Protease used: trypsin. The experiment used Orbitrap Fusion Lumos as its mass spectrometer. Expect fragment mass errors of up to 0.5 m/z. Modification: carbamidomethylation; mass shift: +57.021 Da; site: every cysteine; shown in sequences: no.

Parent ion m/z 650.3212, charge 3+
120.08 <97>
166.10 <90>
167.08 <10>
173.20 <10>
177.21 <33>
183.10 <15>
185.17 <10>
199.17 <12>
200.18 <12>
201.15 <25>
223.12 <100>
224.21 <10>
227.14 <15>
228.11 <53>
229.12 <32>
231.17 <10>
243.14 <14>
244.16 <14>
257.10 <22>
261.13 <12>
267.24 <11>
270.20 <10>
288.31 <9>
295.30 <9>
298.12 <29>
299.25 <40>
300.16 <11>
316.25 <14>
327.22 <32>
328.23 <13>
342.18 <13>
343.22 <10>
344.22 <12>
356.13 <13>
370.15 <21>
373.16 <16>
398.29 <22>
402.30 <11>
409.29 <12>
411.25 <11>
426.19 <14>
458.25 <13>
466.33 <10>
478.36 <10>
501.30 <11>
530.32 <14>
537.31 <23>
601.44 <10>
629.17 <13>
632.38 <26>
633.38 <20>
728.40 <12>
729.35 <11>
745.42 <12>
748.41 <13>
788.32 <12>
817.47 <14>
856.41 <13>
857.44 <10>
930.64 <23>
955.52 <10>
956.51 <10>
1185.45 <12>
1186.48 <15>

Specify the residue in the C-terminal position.
F, that is, phenylalanine.

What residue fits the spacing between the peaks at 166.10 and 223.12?
The gap equals 57.02 and corresponds to glycine (G), which has a residue mass of 57.02.

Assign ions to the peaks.
166.10 is y1 +F; 223.12 is y2 +G; 228.11 is b3 +AGV; 327.22 is b4 +V; 398.29 is b5 +A; 728.40 is b8 +SQD; 856.41 is b9 +Q; 955.52 is b10 +V; 478.36 is b10++; 1185.45 is b12 +DD; 200.18 is a3; 299.25 is a4; 120.08 is imm(F)

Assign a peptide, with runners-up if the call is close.
AGVVASQDQVDDLLDSLGF [0.99]

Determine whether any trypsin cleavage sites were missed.
The peptide contains none.

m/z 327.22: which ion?
Ion b4 is the peak at m/z 327.22: the first 4 residues (AGVV), charge 1+.

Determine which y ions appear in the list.
y1 and y2.